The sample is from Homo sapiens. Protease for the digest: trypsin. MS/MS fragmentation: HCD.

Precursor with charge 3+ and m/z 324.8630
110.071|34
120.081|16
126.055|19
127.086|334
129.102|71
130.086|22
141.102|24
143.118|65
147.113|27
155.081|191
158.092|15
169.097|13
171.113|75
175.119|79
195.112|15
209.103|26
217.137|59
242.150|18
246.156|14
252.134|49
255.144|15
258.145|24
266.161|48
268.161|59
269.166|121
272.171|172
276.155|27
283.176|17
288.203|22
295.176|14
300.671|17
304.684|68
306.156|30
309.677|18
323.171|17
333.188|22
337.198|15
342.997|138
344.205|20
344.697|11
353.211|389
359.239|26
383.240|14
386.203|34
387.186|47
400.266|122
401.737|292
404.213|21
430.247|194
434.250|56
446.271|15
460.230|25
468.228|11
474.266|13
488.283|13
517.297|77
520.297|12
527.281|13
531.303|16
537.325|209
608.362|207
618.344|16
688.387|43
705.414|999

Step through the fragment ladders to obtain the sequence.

The precursor sits at m/z 324.8630 with charge 3+, so the neutral mass is 971.567 Da.

y series | from C-terminus | start H2O + H+ (19.018):
y1 175.119: +156.101 = R
y2 272.171: +97.052 = P
y3 400.266: +128.095 = K
y4 537.325: +137.059 = H
y5 608.362: +71.037 = A
y6 705.414: +97.052 = P
From the final y ion to the full peptide (MH+): 267.16 = residues not identified by this step

Reading, N- to C-terminus: <gap 267.16>PAHKPR (unresolved stretches are given as masses).

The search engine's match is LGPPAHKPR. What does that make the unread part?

LGP accounts for the 267.16 gap (calc. 267.158).
The whole peptide comes to 971.566 Da, against 971.567 measured.

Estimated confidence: near certain, 99%
What each peak is:
175.119: y(1)
272.171: y(2)
400.266: y(3)
537.325: y(4)
269.166: y(4) 2+
608.362: y(5)
304.684: y(5) 2+
705.414: y(6)
353.211: y(6) 2+
401.737: y(7) 2+
268.161: y(7) 3+
430.247: y(8) 2+
171.113: b(2)
158.092: y(1)-NH3
255.144: y(2)-NH3
383.240: y(3)-NH3
520.297: y(4)-NH3
688.387: y(6)-NH3
344.697: y(6)-NH3 2+
143.118: a(2)
127.086: GP-CO internal
141.102: PA-CO internal
155.081: GP internal
169.097: PA internal
195.112: PP internal
209.103: AH internal
252.134: GPP internal
266.161: HK internal
306.156: PAH internal
323.171: GPPA internal
337.198: AHK internal
434.250: PAHK internal
531.303: PPAHK internal
110.071: imm(H)